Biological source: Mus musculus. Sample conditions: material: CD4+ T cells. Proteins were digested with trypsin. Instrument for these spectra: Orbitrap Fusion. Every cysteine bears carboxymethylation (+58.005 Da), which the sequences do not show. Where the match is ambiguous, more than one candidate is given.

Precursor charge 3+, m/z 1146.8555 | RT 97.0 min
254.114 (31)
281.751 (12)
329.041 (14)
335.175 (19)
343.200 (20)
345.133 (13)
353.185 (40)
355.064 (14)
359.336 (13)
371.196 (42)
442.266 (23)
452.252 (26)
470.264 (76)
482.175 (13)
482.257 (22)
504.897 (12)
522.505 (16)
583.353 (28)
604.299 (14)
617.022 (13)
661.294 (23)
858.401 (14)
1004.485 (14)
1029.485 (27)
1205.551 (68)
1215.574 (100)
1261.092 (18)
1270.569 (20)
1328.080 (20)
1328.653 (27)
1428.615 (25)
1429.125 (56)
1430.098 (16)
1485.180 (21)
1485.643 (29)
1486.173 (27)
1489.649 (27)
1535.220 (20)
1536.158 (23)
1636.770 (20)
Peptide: SPSVVISDDEPGYDLDLFCIPNHYAEDLEK 0.90
Modified residues: only the fixed ones
Monoisotopic mass: 3437.5497 Da
Precursor mass error: -1.5 ppm
Matched intensity: 63%
Cleavages seen: 9 of 29
Taxon: Mus musculus
Order taken from the database: S1-V4, S7-E10, P11-L17, P21-N22, H23-K30
Fragment ions: 254.11 = b3-H2O, 343.20 = a4, 353.19 = b4-H2O, 371.20 = b4, 452.25 = b5-H2O, 470.26 = b5, 583.35 = b6, 1004.49 = y8, 1029.49 = b10, 1205.55 = y20^2, 1215.57 = y10, 1261.09 = y21-H2O^2, 1328.65 = y11, 1428.62 = y24^2, 1429.13 = y24^2 M+1, 1485.18 = y25^2, 1489.65 = y12, 1636.77 = y13